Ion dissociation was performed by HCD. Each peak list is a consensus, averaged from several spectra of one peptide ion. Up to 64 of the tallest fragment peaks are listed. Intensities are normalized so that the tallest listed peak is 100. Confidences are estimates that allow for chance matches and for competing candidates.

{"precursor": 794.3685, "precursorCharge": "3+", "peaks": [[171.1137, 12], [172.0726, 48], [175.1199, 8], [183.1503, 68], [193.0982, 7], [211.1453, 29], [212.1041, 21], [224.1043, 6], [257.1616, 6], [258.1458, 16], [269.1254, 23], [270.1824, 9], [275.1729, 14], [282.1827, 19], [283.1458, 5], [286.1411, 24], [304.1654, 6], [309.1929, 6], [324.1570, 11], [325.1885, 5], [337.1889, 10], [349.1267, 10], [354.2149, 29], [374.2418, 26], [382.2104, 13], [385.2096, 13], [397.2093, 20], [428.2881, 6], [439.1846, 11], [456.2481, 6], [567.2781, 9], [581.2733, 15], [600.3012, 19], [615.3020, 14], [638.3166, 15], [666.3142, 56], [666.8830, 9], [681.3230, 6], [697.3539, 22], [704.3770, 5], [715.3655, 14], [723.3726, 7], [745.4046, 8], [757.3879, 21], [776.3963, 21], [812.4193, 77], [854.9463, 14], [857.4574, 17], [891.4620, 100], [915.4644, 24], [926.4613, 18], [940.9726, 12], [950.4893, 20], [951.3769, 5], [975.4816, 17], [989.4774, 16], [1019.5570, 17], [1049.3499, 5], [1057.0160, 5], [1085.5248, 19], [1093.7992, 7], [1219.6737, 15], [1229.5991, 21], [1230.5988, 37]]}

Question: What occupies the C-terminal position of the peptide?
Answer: The residue is lysine (K).

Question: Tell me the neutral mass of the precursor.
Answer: First m/z − 1.00728, then × 3: 2380.084 Da.

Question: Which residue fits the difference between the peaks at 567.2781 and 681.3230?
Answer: The residue mass of asparagine (N) is 114.0429, which matches the gap of 114.0449.

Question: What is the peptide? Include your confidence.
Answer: {"IGYS[Phospho]GDSSSDISLKPLNYEQK": "90%"}

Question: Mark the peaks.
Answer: 275.1729: y(2) | 567.2781: y(4) | 681.3230: y(5) | 891.4620: y(7) | 1019.5570: y(8) | 1219.6737: y(10) | 666.8830: y(11)++ | 854.9463: y(15)++ | 940.9726: y(17)++ | 171.1137: b(2) | 1049.3499: b(10) | 257.1616: y(2)-H2O | 258.1458: y(2)-NH3 | 776.3963: y(6)-H2O | 975.4816: y(18)-H3PO4++ | 1057.0160: y(19)-H3PO4++ | 1085.5248: y(20)-H3PO4++ | 951.3769: b(10)-H3PO4 | 325.1885: internal PLN

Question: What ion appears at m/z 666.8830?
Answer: Peak at m/z 666.8830, assigned y(11)++: the last 11 residues (ISLKPLNYEQK), charge 2+.